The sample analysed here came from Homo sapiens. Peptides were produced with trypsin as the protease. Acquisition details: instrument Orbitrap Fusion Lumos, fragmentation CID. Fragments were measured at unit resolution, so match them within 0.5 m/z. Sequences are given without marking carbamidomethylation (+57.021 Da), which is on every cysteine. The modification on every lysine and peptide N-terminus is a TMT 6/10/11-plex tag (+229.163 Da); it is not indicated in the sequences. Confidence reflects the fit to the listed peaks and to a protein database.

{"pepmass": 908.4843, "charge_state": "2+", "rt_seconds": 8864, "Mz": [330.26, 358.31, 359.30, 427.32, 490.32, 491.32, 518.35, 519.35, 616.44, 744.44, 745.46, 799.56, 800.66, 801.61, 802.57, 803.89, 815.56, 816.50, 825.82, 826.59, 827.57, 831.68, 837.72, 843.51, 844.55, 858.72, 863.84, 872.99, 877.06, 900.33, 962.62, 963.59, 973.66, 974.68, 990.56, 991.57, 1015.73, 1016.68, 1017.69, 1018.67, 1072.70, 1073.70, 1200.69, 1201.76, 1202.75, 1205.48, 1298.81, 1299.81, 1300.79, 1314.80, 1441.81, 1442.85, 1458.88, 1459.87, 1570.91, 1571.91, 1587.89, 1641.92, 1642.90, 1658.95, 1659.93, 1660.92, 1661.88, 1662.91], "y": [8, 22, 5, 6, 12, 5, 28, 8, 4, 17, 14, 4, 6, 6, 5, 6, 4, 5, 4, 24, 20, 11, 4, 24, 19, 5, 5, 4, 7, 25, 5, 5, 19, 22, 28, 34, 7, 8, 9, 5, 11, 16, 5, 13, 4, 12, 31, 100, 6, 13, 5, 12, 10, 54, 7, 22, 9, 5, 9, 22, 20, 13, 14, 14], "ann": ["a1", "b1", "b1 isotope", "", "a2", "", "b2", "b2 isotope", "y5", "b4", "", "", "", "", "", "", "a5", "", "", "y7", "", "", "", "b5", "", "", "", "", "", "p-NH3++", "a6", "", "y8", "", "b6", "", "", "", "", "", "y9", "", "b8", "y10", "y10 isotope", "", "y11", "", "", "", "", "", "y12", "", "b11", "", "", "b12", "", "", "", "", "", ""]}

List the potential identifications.
QCPEVFPLLQEAR (99%)

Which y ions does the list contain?
y5, y7, y8, y9, y10, y11 and y12.

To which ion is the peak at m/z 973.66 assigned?
It is y8 at m/z 973.66: the last 8 residues (FPLLQEAR), charge 1+.